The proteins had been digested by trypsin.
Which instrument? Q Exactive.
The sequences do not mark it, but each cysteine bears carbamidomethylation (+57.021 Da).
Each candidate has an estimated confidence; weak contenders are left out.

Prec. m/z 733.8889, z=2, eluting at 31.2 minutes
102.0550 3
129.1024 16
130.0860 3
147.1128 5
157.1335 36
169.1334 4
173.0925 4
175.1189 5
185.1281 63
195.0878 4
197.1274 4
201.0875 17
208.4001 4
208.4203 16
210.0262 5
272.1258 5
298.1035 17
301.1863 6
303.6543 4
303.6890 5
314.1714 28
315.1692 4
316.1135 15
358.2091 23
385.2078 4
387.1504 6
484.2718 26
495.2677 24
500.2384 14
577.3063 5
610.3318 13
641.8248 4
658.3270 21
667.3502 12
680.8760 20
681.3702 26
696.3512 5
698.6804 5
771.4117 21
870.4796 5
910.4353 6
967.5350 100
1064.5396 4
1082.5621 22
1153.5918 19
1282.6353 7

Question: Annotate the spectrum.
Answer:
967.5350: y9
185.1281: b2
157.1335: a2
314.1714: b3
484.2718: y9^2
495.2677: y5
358.2091: y4
1082.5621: y10
658.3270: y6
771.4117: y7
1153.5918: y11
298.1035: internal EAD-H2O
201.0875: internal AE
129.1024: y1-H2O
316.1135: internal EAD
500.2384: b5
610.3318: internal PVLYH
1282.6353: y12
387.1504: internal AEAD
301.1863: y3
696.3512: b7
577.3063: y11^2
870.4796: y8
147.1128: y1
272.1258: internal AEA
641.8248: y12^2
385.2078: b4
173.0925: internal AE-CO
1064.5396: y10-H2O
169.1334: internal PV-CO
197.1274: internal PV
195.0878: internal HG
130.0860: y1-NH3
102.0550: imm E

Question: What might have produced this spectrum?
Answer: LAEADPVLYHGPGK
Confidence: 99%